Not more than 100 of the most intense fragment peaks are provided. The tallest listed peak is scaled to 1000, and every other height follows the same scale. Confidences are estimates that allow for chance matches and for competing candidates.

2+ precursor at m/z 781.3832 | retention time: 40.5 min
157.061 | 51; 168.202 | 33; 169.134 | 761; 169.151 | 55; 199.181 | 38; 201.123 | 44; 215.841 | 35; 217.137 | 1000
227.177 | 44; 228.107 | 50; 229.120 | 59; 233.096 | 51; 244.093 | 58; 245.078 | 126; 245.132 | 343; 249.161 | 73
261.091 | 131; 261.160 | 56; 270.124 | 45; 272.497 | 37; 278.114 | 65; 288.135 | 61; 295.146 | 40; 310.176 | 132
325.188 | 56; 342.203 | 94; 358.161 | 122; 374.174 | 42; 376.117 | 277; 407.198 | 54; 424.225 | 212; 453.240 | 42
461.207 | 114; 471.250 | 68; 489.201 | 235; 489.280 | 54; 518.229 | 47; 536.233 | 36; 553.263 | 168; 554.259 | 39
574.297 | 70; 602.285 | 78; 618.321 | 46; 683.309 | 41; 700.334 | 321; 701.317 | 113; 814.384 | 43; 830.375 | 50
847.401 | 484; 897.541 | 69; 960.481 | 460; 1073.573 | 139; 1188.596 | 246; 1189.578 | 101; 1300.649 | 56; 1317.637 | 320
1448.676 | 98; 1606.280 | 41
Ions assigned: 310.176: y(2) +YK, 424.225: y(3) +N, 553.263: y(4) +E, 700.334: y(5) +F, 847.401: y(6) +F, 960.481: y(7) +L, 1073.573: y(8) +I, 1188.596: y(9) +D, 1317.637: y(10) +E, 1448.676: y(11) +M, 245.132: b(2) +IM, 374.174: b(3) +E, 489.201: b(4) +D, 602.285: b(5) +I, 407.198: y(3)-NH3, 536.233: y(4)-NH3, 683.309: y(5)-NH3, 830.375: y(6)-NH3, 217.137: a(2), 461.207: a(4), 199.181: int(IL-CO), 201.123: int(DI-CO), 227.177: int(IL), 229.120: int(DI), 233.096: int(ME-CO), 244.093: int(EN), 245.078: int(ED), 261.091: int(ME), 261.160: int(LF), 278.114: int(NY), 295.146: int(FF), 342.203: int(DIL), 358.161: int(EDI), 376.117: int(MED)
Top hit: IMEDILFFENYK - 99%
Modified residues: none; Molecular formula: C74H108N14O21S; Precursor error: -1.0 ppm; Share of listed intensity explained: 74%; Cleavages seen: 10 of 11; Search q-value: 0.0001; Neutral mass: 1560.752 Da; Order taken from the database: Y11-K12

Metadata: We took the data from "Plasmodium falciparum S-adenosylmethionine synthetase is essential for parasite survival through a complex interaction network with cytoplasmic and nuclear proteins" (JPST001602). Experimental condition: organism: Plasmodium falciparum; strain: NF54; extract: streptavidin pull-down of biotinylated proteins; method: nanoLC-MS/MS Orbitrap Exploris 480 DDA positive mode. Protein cleavage by trypsin. The data were collected using HCD fragmentation.